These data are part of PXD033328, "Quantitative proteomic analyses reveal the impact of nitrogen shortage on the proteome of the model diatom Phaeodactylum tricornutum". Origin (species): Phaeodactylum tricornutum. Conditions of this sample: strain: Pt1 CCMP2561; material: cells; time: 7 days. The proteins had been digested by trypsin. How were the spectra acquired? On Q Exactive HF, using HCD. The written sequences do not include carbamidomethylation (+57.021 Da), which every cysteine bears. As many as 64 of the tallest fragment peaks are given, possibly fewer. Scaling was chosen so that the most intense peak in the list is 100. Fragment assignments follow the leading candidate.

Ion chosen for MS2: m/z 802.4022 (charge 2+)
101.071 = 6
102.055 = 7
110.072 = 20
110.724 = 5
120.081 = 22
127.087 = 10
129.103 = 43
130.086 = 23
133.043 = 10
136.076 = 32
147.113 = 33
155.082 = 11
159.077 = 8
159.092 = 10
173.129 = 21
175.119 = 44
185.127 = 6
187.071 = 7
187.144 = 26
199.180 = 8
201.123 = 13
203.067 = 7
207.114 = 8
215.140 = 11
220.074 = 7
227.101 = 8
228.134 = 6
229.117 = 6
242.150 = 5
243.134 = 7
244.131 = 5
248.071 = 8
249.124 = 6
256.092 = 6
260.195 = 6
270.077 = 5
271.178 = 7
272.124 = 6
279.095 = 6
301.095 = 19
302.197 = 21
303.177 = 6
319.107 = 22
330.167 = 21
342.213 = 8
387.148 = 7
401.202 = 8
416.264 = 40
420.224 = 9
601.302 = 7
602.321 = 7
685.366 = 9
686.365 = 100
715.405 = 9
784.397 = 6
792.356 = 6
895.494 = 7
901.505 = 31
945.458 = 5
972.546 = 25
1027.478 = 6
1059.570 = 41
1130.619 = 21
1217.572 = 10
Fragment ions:
129.103,a2
175.119,y1
242.150,int LGA
244.131,a3
272.124,b3
303.177,y3
387.148,b4
416.264,y4
602.321,y6
715.405,y7
901.505,y9
972.546,y10
1059.570,y11
1130.619,y12
Candidate: VGDDSASAVSIADLGAR (firm)
Mods: none
Intensity explained: 31%
Cleavages seen: 11 of 16
Measured neutral mass: 1602.790 Da
Order not shown by the fragments: V1-D3, V9-S10, A12-D13, G15-A16